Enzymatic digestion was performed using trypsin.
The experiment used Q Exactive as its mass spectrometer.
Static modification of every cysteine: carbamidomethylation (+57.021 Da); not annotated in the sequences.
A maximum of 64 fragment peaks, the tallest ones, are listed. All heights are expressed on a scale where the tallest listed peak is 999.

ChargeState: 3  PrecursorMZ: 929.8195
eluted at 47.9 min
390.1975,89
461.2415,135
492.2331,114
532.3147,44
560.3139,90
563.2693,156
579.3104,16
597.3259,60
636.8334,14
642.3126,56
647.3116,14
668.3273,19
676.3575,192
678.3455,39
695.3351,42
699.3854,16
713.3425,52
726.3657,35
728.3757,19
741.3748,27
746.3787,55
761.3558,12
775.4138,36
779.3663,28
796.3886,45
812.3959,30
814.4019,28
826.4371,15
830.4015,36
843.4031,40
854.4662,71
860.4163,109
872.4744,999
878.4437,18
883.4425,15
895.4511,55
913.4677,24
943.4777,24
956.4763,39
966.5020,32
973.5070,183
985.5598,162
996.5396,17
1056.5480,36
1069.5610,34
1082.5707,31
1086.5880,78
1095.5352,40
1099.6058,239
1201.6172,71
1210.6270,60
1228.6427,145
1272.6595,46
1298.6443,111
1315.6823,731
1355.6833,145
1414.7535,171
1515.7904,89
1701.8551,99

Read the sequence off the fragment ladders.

Precursor at m/z 929.8195 and 3+, hence neutral mass 2786.437 Da.

y ions read from the C-terminal end; the starting point is water plus a proton (19.018):
y? 492.2331: +473.2153 = a gap that this step does not resolve
y? 563.2693: +71.0362 = A
y? 676.3575: +113.0882 = L/I
y? 775.4138: +99.0563 = V
y? 872.4744: +97.0606 = P
y? 985.5598: +113.0854 = L/I
y? 1099.6058: +114.0460 = N
y? 1228.6427: +129.0369 = E
y? 1315.6823: +87.0396 = S
y? 1414.7535: +99.0712 = V
y? 1515.7904: +101.0369 = T
y? 1701.8551: +186.0647 = tentatively W, or A + D, or E + G, order unknown
Last y -> MH+ (whole peptide): 1085.59 = a gap that this step does not resolve

From the N-terminus, the b series, with one proton (1.007) as its origin:
b? 390.1975: +389.1902 = a gap that this step does not resolve
b? 461.2415: +71.0440 = A
b? 560.3139: +99.0724 = V
b? 746.3787: +186.0648 = tentatively W, or A + D, or E + G, order unknown
b? 860.4163: +114.0376 = N
b? 973.5070: +113.0907 = L/I
b? 1086.5880: +113.0810 = L/I
b? 1201.6172: +115.0292 = D
b? 1272.6595: +71.0423 = A

Putting the steps together: [389.1902]AV[186.0648]NLLDATVSENLPVLA[473.2153]. This is not a full sequence. L is written for L/I.

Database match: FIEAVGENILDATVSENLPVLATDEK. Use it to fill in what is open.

- FIE: calculated 389.195, observed 389.1902
- GE: calculated 186.064, observed 186.0648
- TDEK: calculated 473.212, observed 473.2153
Whole peptide: calculated 2786.423 Da, measured 2786.437.

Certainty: firm
What each peak is: y4 492.2331, y5 563.2693, y6 676.3575, y7 775.4138, y8 872.4744, y9 985.5598, y10 1099.6058, y11 1228.6427, y12 1315.6823, y13 1414.7535, y14 1515.7904, y16 1701.8551, b3 390.1975, b4 461.2415, b5 560.3139, b7 746.3787, b8 860.4163, b9 973.5070, b10 1086.5880, b11 1201.6172, b12 1272.6595, y8-H2O 854.4662, y10-NH3 1082.5707, y11-H2O 1210.6270, y12-NH3 1298.6443, b7-H2O 728.3757, b8-NH3 843.4031, b9-NH3 956.4763, b10-NH3 1069.5610, b13-H2O 1355.6833, a5 532.3147, internal PVLATD 597.3259